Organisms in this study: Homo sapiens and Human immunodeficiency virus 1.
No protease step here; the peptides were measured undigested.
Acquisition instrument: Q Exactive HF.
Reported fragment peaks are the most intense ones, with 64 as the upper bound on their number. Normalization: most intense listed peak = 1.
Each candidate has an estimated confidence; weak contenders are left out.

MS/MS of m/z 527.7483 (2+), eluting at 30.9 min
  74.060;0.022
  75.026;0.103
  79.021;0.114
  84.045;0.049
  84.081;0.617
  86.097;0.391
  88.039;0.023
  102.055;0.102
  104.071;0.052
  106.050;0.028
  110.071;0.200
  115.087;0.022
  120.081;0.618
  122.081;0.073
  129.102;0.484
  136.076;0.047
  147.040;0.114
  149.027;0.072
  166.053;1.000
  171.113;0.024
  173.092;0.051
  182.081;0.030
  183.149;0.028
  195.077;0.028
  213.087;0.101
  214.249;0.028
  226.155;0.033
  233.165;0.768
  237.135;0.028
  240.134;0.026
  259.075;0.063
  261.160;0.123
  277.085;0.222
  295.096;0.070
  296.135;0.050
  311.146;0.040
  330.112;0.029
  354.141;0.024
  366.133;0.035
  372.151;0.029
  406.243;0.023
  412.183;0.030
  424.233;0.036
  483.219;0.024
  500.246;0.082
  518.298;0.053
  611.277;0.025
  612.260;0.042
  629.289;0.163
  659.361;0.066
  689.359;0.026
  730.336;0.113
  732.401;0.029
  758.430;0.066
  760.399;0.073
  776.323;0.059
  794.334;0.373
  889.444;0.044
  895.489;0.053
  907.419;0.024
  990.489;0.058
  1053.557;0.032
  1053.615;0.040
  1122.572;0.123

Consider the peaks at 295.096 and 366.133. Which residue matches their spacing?
Gap 71.037: alanine (A), residue mass 71.037.

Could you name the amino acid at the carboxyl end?
Methionine, symbol M.

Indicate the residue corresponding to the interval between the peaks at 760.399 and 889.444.
The interval measures 129.045 and matches glutamate (E), residue mass 129.043.

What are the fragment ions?
| m/z | ion |
|---|---|
| 166.053 | y1 |
| 295.096 | y2 |
| 366.133 | y3 |
| 794.334 | y7 |
| 907.419 | y8 |
| 261.160 | b2 |
| 518.298 | b4 |
| 689.359 | b6 |
| 760.399 | b7 |
| 889.444 | b8 |
| 277.085 | y2-H2O |
| 730.336 | y7-CH4SO |
| 776.323 | y7-H2O |
| 233.165 | a2 |
| 732.401 | a7 |
| 372.151 | internal EGNA |
| 84.045 | immonium E-H2O |
| 84.081 | immonium K-NH3 |
| 86.097 | immonium L/I |
| 102.055 | immonium E |
| 120.081 | immonium F |

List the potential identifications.
FIKEGNAEM[Oxidation] 0.99

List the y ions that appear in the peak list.
y1, y2, y3, y7 and y8.